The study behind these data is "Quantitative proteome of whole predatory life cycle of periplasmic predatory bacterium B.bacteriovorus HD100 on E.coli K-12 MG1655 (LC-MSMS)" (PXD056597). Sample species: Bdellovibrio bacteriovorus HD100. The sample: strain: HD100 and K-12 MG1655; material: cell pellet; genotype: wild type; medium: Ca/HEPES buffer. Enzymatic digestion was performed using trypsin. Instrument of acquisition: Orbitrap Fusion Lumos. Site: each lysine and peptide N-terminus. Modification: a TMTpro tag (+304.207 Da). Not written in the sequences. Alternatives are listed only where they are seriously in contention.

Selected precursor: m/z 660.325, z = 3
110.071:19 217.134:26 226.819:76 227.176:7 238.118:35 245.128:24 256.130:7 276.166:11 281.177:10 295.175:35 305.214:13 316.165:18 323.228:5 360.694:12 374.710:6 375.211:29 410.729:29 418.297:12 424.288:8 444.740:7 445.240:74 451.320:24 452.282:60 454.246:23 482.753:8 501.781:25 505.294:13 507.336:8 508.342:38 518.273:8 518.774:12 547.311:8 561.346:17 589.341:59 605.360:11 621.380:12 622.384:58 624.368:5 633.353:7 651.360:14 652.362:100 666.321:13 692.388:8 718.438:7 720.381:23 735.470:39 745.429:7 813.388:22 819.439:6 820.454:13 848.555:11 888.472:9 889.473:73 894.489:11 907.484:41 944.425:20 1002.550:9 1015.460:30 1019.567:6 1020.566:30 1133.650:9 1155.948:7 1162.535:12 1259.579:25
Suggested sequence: FHMPFAMFFNETR, probability 99%
Molecular formula: C87[13C]7H132N20[15N]2O21S2 | Backbone bonds with an ion: 9 of 12 | Organism: Bdellovibrio bacteriovorus | Observed mass: 1977.953 Da
Assignments: 110.071 [Imm-H], 276.166 [y_2], 295.175 [b_2++], 305.214 [cleaved tag], 316.165 [internal PFA], 360.694 [b_3++], 424.288 [a_1], 452.282 [b_1], 482.753 [b_5++], 518.273 [b_6++], 561.346 [a_2], 589.341 [b_2], 666.321 [y_5], 692.388 [a_3], 720.381 [b_3], 813.388 [y_6], 944.425 [y_7], 1015.460 [y_8], 1162.535 [y_9], 1259.579 [y_10]
Likely interfering peptide: AEFPASLLILNGK [z=3] - 451.320 [y_1], 505.294 [b_2], 508.342 [y_2], 622.384 [y_3], 652.362 [b_3], 735.470 [y_4], 820.454 [b_5], 848.555 [y_5], 907.484 [b_6], 1020.566 [b_7], 1133.650 [b_8]